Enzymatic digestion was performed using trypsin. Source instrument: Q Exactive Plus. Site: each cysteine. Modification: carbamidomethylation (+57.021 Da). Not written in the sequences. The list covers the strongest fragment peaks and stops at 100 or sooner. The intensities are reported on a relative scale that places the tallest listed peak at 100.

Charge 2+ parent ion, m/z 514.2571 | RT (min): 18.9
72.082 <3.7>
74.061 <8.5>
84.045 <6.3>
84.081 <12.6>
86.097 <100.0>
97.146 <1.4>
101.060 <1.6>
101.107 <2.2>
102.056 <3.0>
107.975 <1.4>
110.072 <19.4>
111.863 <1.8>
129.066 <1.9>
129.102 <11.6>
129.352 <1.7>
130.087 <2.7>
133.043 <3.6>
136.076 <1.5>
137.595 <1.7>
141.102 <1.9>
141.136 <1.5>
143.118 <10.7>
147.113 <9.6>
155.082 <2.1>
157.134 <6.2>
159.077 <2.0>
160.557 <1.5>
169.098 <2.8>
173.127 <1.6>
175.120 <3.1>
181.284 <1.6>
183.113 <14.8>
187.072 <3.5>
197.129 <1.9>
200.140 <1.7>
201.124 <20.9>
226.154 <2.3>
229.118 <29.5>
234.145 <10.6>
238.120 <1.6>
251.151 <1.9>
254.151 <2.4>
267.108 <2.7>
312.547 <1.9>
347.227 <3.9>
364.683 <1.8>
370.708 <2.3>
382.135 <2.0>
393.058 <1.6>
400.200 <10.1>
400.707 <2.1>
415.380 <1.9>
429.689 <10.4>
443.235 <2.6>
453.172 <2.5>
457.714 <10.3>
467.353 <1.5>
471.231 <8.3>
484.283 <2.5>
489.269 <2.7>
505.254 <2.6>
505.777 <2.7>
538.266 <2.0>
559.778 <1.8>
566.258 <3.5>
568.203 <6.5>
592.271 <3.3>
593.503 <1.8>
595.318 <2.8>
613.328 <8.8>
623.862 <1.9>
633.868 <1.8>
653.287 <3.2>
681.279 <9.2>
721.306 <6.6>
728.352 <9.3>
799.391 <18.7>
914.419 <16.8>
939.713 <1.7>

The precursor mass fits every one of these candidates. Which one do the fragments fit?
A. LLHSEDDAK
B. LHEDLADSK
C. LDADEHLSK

C; LDADEHLSK. Matches (b and y ions) = 3 for A, 5 for B and 13 for C.

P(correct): 0.99
Identified fragments: 84.045 is immonium E-H2O; 84.081 is immonium K-NH3; 86.097 is immonium L/I; 101.107 is immonium K; 102.056 is immonium E; 110.072 is immonium H; 129.102 is y_1-H2O; 130.087 is y_1-NH3; 147.113 is y_1; 159.077 is internal DA-CO; 187.072 is internal DA; 201.124 is a_2; 229.118 is b_2; 234.145 is y_2; 251.151 is internal HL; 267.108 is internal EH; 347.227 is y_3; 364.683 is y_6^2; 382.135 is internal DEH; 400.200 is y_7^2; 453.172 is internal ADEH; 457.714 is y_8^2; 484.283 is y_4; 505.254 is prec-H2O^2; 595.318 is y_5-H2O; 613.328 is y_5; 653.287 is a_6; 681.279 is b_6; 728.352 is y_6; 799.391 is y_7; 914.419 is y_8